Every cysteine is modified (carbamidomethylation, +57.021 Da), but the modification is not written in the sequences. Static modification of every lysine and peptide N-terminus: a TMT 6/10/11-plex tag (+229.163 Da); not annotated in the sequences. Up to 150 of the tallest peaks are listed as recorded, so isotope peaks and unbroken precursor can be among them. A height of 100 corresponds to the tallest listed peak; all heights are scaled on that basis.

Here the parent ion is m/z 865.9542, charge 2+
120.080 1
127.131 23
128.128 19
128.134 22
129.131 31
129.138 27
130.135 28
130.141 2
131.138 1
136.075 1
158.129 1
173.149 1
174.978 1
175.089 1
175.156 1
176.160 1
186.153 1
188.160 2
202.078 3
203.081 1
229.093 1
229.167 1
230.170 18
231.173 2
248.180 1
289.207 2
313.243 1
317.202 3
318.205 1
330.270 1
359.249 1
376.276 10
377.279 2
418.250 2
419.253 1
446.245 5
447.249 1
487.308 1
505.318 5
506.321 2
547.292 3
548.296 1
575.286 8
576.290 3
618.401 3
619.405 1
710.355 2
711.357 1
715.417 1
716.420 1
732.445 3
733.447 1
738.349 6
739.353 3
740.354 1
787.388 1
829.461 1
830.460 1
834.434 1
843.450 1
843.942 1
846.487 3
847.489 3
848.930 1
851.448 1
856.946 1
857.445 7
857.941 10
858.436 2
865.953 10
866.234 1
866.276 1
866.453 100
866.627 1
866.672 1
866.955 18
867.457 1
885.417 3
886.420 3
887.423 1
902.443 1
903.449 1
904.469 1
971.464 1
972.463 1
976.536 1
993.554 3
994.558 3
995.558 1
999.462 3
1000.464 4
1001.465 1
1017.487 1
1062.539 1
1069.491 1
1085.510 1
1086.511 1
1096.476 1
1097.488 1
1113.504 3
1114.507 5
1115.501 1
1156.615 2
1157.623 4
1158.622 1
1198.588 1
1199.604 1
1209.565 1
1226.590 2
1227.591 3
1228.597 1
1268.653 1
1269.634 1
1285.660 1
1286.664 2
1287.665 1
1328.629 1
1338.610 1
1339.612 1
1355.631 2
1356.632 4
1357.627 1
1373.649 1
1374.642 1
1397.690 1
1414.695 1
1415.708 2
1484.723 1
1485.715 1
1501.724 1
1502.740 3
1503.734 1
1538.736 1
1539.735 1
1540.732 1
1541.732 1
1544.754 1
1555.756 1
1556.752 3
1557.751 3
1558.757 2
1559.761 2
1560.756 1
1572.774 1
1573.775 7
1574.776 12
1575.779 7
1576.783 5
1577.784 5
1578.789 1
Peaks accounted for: 120.080 [Imm-F] | 127.131 [reporter] | 128.128 [reporter] | 128.134 [reporter] | 129.131 [reporter] | 129.138 [reporter] | 130.135 [reporter] | 130.141 [reporter] | 131.138 [reporter] | 136.075 [Imm-Y] | 229.093 [int. NN] | 230.170 [intact tag] | 231.173 [intact tag isotope] | 289.207 [a1] | 317.202 [b1] | 318.205 [b1 isotope] | 359.249 [y1-NH3] | 376.276 [y1] | 377.279 [y1 isotope] | 418.250 [a2] | 419.253 [a2 isotope] | 446.245 [b2] | 447.249 [b2 isotope] | 487.308 [y2-H2O] | 505.318 [y2] | 506.321 [y2 isotope] | 547.292 [a3] | 548.296 [a3 isotope] | 575.286 [b3] | 576.290 [b3 isotope] | 618.401 [y3] | 619.405 [y3 isotope] | 710.355 [a4] | 711.357 [a4 isotope] | 715.417 [y4-NH3] | 716.420 [y4-NH3 isotope] | 732.445 [y4] | 733.447 [y4 isotope] | 738.349 [b4] | 739.353 [b4 isotope] | 740.354 [b4 2nd isotope] | 829.461 [y5-NH3] | 830.460 [y5-NH3 isotope] | 846.487 [y5] | 847.489 [y5 isotope] | 856.946 [precursor-H2O^2] | 857.445 [precursor-NH3^2] | 857.941 [precursor-NH3^2 isotope] | 858.436 [precursor-NH3^2 2nd isotope] | 865.953 [precursor^2] | 885.417 [b5] | 886.420 [b5 isotope] | 887.423 [b5 2nd isotope] | 971.464 [a6] | 976.536 [y6-NH3] | 993.554 [y6] | 994.558 [y6 isotope] | 995.558 [y6 2nd isotope] | 999.462 [b6] | 1085.510 [a7] | 1086.511 [a7 isotope] | 1096.476 [b7-NH3] | 1097.488 [b7-NH3 isotope] | 1113.504 [b7] | 1156.615 [y7] | 1198.588 [a8] | 1209.565 [b8-NH3] | 1226.590 [b8] | 1285.660 [y8] | 1338.610 [b9-NH3] | 1339.612 [b9-NH3 isotope] | 1355.631 [b9] | 1414.695 [y9]
Best match: SEEYFNNIEK 0.99
PTMs: only the fixed ones
Molecular formula: C72[13C]8H121N15[15N]2O25
Error: +0.6 ppm
Intensity explained: 58%
Bond coverage: 9 of 9
Protein: Alanine--tRNA ligase (alaS, A0AAD0Z382)
Residues whose order the peaks leave open: none

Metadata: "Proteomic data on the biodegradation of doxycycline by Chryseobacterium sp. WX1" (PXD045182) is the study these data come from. Material from Chryseobacterium sp. P567 was analysed. Recorded for this sample: strain: WX1; material: cells; time: 24 h; medium: doxycycline degradation medium. enzyme=trypsin. Fragmentation: HCD; instrument: Orbitrap Exploris 480.